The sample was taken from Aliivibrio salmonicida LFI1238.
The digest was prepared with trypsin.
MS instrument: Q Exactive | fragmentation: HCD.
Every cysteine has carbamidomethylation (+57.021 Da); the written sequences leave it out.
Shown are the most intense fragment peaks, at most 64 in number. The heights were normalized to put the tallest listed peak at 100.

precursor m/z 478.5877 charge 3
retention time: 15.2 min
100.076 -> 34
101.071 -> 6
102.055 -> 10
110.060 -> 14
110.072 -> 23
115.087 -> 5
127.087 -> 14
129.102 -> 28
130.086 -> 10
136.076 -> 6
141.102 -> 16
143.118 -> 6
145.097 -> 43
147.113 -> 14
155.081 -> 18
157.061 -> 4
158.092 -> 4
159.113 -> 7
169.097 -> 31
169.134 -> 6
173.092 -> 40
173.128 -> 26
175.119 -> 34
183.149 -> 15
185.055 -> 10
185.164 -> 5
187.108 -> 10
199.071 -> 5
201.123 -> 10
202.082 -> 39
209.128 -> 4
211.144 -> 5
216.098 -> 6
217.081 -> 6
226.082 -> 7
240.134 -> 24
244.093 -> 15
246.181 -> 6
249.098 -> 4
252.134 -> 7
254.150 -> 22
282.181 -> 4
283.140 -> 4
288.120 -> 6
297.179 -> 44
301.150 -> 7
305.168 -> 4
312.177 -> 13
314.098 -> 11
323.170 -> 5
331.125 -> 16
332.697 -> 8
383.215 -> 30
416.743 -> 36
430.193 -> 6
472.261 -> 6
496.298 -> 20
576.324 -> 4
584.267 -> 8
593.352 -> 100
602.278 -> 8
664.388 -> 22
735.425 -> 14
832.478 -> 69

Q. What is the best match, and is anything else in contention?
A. ATVSNEPAAPLAHR - 0.99

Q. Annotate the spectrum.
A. [(102.055, "immonium E"), (110.072, "immonium H"), (141.102, "int(PA-CO)"), (145.097, "a2"), (155.081, "b2-H2O"), (158.092, "y1-NH3"), (159.113, "int(VS-CO)"), (169.097, "int(PA)"), (173.092, "b2"), (173.128, "int(TV-CO)"), (175.119, "y1"), (183.149, "int(PL-CO)"), (187.108, "int(VS)"), (201.123, "int(TV)"), (202.082, "int(SN)"), (211.144, "int(PL)"), (216.098, "int(NE-CO)"), (226.082, "int(NE-H2O)"), (240.134, "int(PAA)"), (244.093, "int(NE)"), (254.150, "b3-H2O"), (282.181, "int(APL)"), (283.140, "int(VSN-H2O)"), (297.179, "y5(2+)"), (301.150, "int(VSN)"), (312.177, "y2"), (331.125, "int(SNE)"), (332.697, "y6(2+)"), (383.215, "y3"), (416.743, "y8(2+)"), (430.193, "int(VSNE)"), (472.261, "y9-H2O(2+)"), (496.298, "y4"), (576.324, "y5-NH3"), (584.267, "b6-H2O"), (593.352, "y5"), (602.278, "b6"), (664.388, "y6"), (735.425, "y7"), (832.478, "y8")]

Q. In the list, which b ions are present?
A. b2 and b6.

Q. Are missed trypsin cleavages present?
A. The peptide contains none.

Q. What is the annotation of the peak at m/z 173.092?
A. m/z: 173.092 | Ion: b2 | Description: the first 2 residues (AT), charge 1+

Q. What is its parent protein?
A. Dihydrolipoyllysine-residue succinyltransferase component of 2-oxoglutarate dehydrogenase complex (sucB, B6EHV5), residues 159 to 172.